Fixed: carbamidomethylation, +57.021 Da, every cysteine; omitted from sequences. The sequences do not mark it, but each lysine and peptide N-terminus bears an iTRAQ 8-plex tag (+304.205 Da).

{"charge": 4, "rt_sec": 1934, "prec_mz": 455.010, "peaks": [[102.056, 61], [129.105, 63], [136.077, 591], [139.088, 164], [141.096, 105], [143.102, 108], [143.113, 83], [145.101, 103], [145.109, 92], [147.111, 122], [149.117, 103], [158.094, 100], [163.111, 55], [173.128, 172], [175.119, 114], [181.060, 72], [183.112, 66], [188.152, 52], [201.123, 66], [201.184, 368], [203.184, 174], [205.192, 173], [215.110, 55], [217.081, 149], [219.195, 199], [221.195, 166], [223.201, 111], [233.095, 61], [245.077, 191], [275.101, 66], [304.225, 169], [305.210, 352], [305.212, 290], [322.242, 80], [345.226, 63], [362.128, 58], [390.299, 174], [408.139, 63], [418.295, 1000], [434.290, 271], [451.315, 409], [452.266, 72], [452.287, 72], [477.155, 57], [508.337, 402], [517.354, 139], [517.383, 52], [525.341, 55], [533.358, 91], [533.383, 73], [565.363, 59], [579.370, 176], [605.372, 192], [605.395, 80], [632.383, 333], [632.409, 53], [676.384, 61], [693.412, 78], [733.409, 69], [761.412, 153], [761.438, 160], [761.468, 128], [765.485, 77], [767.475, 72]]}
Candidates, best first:
  LVDEYSLNAGK - very strong, 99%
PTMs: only the fixed ones; Theoretical neutral mass: 1816.0192 Da; Bonds covered: 8 of 10; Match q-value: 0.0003; Protein match: hexokinase (HK1, A0ABI7Y7U3); Protein positions: 867-877; Residues whose order the peaks leave open: Y5-L7
Peak identities: 102.056: immonium E; 136.077: immonium Y; 305.210: tag ion; 390.299: a(1)+; 408.139: DEY internal; 418.295: b(1)+; 434.290: y(1)-NH3+; 451.315: y(1)+; 508.337: y(2)+; 517.354: b(2)+; 579.370: y(3)+; 632.383: b(3)+; 676.384: y(4)-NH3+; 693.412: y(4)+; 761.438: b(4)+

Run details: Material from Felis catus was analysed. The sample: time: 7 days post-infection. Digestion of the proteins employed trypsin. Instrument | TripleTOF 5600.